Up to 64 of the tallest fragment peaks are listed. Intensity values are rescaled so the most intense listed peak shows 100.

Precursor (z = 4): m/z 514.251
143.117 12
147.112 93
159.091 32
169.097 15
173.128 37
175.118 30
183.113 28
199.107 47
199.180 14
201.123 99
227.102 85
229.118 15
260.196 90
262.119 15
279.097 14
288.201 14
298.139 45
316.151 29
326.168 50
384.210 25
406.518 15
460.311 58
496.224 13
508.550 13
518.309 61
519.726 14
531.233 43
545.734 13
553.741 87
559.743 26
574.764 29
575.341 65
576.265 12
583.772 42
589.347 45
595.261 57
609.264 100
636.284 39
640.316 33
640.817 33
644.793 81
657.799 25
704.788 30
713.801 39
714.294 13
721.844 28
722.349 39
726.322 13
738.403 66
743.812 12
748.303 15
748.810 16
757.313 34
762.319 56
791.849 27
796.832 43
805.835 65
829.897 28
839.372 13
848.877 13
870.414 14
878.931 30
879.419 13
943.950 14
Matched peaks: nothing assigned
Putative peptide: unassigned

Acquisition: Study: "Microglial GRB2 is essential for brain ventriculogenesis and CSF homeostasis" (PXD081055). The biological source of the sample is Mus musculus. Conditions of this sample: material: whole brain; genotype: wild type (Grb2 fl/fl control). Peptides were produced with trypsin as the protease. Spectra from Q Exactive Plus, fragmentation method HCD.